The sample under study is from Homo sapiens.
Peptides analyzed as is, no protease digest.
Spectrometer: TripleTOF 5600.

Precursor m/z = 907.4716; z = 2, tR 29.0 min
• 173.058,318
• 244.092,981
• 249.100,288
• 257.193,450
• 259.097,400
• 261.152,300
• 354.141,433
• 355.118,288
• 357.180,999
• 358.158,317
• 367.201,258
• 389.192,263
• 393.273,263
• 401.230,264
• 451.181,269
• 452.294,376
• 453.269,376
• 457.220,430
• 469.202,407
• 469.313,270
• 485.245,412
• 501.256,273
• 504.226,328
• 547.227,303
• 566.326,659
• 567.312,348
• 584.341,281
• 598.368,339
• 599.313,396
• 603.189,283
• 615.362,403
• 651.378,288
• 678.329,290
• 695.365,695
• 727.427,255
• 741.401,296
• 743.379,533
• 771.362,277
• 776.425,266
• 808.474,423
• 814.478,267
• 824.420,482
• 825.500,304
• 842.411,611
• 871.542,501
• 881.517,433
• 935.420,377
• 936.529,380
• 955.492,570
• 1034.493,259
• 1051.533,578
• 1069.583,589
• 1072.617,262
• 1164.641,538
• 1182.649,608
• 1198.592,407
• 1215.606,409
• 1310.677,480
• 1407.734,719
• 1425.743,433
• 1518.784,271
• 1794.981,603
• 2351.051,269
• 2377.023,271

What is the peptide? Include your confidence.
QVKIDQIEDLQDQLE
Match probability: 99%
Competing matches: none

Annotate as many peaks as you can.
261.15 -> y2; 357.18 -> internal IDQ; 358.16 -> internal IED; 389.19 -> y3; 452.29 -> b4-NH3; 469.31 -> b4; 485.25 -> internal LQDQ; 504.23 -> y4; 566.33 -> b5-H2O; 567.31 -> b5-NH3; 584.34 -> b5; 695.37 -> b6-NH3; 808.47 -> b7-NH3; 825.50 -> b7; 842.41 -> y7-H2O; 936.53 -> b8-H2O; 1051.53 -> b9-H2O; 1069.58 -> b9; 1164.64 -> b10-H2O; 1182.65 -> b10; 1310.68 -> b11; 1407.73 -> b12-H2O; 1425.74 -> b12